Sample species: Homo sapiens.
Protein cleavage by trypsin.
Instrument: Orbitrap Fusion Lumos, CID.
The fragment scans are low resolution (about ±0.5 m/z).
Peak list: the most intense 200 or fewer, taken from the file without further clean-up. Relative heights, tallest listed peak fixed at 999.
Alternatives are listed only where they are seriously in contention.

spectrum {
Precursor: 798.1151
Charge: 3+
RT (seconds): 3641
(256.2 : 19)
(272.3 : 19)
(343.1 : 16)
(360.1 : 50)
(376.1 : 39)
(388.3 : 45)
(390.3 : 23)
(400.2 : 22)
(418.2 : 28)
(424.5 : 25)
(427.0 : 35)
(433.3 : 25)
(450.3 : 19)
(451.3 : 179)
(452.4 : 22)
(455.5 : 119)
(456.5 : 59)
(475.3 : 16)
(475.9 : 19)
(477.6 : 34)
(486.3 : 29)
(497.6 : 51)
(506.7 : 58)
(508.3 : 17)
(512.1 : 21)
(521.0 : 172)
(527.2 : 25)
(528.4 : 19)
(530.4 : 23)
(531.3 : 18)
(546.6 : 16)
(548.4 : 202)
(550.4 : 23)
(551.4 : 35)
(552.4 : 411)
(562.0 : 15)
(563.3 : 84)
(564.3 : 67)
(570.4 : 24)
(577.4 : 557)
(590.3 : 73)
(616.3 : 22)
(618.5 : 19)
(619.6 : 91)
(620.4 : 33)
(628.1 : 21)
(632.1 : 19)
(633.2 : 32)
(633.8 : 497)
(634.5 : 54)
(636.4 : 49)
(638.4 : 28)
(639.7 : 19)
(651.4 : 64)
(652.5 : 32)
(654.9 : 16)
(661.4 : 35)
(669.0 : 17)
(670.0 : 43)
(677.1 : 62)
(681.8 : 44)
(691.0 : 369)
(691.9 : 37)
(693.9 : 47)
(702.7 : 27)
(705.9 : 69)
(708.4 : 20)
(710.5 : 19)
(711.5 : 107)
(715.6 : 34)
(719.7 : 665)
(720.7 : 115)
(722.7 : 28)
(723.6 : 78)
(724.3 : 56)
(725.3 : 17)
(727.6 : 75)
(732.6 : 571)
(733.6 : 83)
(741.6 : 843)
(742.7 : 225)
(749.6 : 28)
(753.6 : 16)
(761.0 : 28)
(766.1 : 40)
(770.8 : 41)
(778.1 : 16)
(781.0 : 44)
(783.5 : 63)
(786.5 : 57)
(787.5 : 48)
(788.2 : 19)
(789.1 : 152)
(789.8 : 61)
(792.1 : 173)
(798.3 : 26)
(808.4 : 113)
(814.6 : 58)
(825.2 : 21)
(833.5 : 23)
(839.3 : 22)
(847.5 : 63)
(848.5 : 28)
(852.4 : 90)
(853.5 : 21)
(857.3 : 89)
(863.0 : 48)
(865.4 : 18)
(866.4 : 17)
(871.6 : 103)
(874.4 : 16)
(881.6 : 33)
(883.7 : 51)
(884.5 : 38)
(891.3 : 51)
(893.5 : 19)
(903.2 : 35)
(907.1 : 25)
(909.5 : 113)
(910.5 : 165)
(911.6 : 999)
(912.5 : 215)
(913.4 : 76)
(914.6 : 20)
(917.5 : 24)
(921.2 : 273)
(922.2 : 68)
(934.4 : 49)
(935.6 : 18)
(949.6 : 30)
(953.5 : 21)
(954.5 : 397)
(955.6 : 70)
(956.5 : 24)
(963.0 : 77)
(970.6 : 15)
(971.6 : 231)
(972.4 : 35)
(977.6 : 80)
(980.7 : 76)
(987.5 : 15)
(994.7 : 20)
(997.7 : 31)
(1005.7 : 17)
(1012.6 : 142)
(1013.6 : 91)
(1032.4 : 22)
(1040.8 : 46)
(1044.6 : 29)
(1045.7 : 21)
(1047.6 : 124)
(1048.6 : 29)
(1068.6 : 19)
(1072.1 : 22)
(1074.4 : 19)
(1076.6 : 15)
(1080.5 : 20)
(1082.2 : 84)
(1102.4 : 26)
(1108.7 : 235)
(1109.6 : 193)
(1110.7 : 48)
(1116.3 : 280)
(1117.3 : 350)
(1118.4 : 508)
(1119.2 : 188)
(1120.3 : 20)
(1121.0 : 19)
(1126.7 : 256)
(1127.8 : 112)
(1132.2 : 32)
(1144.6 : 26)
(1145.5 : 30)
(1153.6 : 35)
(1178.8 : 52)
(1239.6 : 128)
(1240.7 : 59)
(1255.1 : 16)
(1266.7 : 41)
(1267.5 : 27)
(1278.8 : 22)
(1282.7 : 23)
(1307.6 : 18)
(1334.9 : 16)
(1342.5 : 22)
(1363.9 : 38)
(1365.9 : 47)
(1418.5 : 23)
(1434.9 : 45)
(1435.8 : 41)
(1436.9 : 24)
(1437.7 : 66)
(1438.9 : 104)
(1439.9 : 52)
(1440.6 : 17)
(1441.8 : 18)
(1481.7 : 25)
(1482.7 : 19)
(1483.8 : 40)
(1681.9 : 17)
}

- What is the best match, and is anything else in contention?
  (+304.21)-QGPQHGMLINTPYVTK(+304.21)
Match confidence: 0.99

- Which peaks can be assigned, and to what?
  451.3 y1, 552.4 y2, 651.4 y3, 814.6 y4, 911.6 y5, 1012.6 y6, 1126.7 y7, 1239.6 y8, 1483.8 y10, 852.4 b5, 909.5 b6, 455.5 b6^2, 521.0 b7^2, 1153.6 b8, 577.4 b8^2, 1266.7 b9, 633.8 b9^2, 691.0 b10^2, 1481.7 b11, 741.6 b11^2, 871.6 b13^2, 921.2 b14^2, 1108.7 y7-18, 732.6 b11-18^2, 971.6 b15^2 or y15-18^2, 452.4 y1 13C, 652.5 y3 13C, 853.5 b5 13C, 912.5 y5 13C, 1013.6 y6 13C, 1109.6 y7-18 13C, 1127.8 y7 13C, 1240.7 y8 13C, 1482.7 b11 13C

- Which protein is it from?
  Acetyl-CoA carboxylase 2 (ACACB, O00763), residues 1684 to 1699.

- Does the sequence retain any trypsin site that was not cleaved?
  The peptide contains none.

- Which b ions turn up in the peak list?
  b5, b6, b7, b8, b9, b10, b11, b13 and b14.